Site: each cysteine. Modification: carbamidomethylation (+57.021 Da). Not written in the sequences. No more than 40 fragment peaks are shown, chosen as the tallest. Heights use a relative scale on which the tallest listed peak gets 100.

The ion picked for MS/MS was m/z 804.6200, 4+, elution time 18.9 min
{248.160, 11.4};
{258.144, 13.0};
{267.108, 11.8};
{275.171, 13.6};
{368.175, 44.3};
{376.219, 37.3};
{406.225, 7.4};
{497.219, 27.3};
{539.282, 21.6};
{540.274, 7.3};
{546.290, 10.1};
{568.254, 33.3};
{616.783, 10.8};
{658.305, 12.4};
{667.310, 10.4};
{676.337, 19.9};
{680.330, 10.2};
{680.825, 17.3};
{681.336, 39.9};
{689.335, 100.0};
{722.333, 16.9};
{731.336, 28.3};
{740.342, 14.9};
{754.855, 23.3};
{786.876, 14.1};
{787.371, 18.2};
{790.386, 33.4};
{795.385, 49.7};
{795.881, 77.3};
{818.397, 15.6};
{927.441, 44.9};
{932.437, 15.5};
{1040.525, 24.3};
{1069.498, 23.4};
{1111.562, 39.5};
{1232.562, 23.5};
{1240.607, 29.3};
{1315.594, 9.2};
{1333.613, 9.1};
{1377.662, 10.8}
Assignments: y2 at 275.171 | y3 at 376.219 | y4 at 539.282 | y5 at 676.337 | y6 at 790.386 | y7 at 927.441 | y8 at 1040.525 | y9 at 1111.562 | y10 at 1240.607 | y11 at 1377.662 | y11++ at 689.335 | y12++ at 754.855 | y24++++ at 740.342 | b2 at 258.144 | b11++ at 681.336 | y11-H2O++ at 680.330 | y11-NH3++ at 680.825 | y13-H2O++ at 795.385 | y13-NH3++ at 795.881 | int. HE at 267.108 | int. VMH at 368.175 | int. VMHE at 497.219
Proposed peptide: (ac)-KSRWQEGNVFSCSVMHEALHNHYTQK (prob. 90%)
Calculated monoisotopic mass: 3214.4825 Da; Bond coverage: 13 of 25; Taxon: Homo sapiens; Neutral mass: 3214.451 Da; Residues whose order the peaks leave open: K1-S2, R3-S11, C12-V14, Q25-K26

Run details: Species: Homo sapiens. Conditions of this sample: material: serum antibodies; clinical group: pemphigus; extract: desmoglein affinity-purified (bound) fraction; method: LC-MS/MS, Q Exactive Plus. Fragmentation type: HCD.